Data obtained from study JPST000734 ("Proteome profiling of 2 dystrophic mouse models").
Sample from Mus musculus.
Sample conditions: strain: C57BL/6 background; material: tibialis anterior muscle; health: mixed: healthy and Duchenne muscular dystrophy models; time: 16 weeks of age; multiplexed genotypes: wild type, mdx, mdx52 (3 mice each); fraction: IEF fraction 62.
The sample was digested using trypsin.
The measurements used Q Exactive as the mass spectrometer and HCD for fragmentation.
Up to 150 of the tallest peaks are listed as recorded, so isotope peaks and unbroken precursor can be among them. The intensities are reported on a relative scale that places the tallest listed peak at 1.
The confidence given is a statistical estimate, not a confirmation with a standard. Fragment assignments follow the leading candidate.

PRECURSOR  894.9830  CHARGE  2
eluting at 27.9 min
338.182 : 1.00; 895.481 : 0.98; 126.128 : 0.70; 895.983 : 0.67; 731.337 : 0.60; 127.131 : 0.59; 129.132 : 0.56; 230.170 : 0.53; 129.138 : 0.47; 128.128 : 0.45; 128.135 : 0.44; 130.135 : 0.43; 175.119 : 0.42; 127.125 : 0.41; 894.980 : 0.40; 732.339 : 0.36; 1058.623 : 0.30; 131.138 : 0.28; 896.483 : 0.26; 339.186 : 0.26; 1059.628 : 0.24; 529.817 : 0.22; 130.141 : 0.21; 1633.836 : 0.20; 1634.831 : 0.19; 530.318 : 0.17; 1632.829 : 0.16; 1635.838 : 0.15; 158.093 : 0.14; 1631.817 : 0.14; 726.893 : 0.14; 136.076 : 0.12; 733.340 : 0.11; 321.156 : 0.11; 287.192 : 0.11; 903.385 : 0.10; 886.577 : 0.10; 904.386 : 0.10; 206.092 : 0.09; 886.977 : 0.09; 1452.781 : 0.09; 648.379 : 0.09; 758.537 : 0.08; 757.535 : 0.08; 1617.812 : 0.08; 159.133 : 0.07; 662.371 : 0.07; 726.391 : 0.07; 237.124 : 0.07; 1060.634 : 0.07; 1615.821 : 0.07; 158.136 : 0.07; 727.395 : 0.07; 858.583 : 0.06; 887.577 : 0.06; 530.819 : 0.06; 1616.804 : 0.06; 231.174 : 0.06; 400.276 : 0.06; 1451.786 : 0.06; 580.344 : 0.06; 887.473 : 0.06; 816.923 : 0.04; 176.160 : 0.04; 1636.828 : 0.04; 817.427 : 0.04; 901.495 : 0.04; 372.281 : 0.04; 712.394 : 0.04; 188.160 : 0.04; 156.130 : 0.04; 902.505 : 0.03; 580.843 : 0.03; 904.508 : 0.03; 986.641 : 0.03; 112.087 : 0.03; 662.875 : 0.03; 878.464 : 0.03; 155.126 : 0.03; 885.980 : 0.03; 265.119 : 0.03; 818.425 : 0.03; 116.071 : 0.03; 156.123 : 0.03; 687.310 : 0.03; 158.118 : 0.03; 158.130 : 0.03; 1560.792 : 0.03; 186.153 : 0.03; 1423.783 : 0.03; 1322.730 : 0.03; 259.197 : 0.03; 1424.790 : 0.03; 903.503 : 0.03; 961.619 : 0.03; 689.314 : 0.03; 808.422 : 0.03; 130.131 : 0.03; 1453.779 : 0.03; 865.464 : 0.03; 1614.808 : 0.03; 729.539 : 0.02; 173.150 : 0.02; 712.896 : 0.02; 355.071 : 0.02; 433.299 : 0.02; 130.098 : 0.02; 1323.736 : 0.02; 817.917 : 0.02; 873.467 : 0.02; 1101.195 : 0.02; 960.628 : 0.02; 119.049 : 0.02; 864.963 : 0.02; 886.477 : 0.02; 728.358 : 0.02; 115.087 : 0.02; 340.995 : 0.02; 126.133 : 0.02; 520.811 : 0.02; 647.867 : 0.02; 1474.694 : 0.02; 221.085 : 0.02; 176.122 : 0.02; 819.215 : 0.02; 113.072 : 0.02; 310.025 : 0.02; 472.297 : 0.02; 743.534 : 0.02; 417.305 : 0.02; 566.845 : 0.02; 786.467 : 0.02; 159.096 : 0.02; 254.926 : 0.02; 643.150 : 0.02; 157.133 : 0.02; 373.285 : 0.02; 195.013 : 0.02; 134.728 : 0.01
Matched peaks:
112.087  R-NH3 immonium
126.128  tag reporter
126.133  tag reporter
127.125  tag reporter
127.131  tag reporter
128.128  tag reporter
128.135  tag reporter
129.132  tag reporter
129.138  tag reporter
130.131  tag reporter
130.135  tag reporter
130.141  tag reporter
131.138  tag reporter
136.076  Y immonium
158.093  y1-NH3
175.119  y1
176.122  y1+i
230.170  tag ion
231.174  tag ion+i
237.124  int(TY-CO)
259.197  a1
265.119  int(TY)
287.192  b1
321.156  y2-NH3
338.182  y2
339.186  y2+i
372.281  a2
373.285  a2+i
400.276  b2
520.811  b6-H2O^2
529.817  b6^2
530.318  b6^2+i
530.819  b6^2+2i
580.344  b7^2
580.843  b7^2+i
726.391  b9^2
729.539  a3
731.337  y5
732.339  y5+i
733.340  y5+2i
757.535  b3
858.583  a4
885.980  p-H2O^2
886.477  p-H2O^2+i
886.577  b4
887.577  b4+i
894.980  p^2
903.385  y7
904.386  y7+i
1058.623  b6
1059.628  b6+i
1060.634  b6+2i
1322.730  b8
1323.736  b8+i
1423.783  a9
1424.790  a9+i
1451.786  b9
1452.781  b9+i
1453.779  b9+2i
Matches:
- [+229.1629]-GLK[+229.1629]EGDTYEYR - confident
Formula: C74[13C]8H127N17[15N]2O25
Mass error: +3.1 ppm
Matched intensity: 68%
Cleavages seen: 9 of 10
From protein: Titin (Ttn, A2ASS6)
Residues: 18569-18579
Species: Mus musculus
Neutral mass: 1787.951 Da
Residues whose order the peaks leave open: G5-D6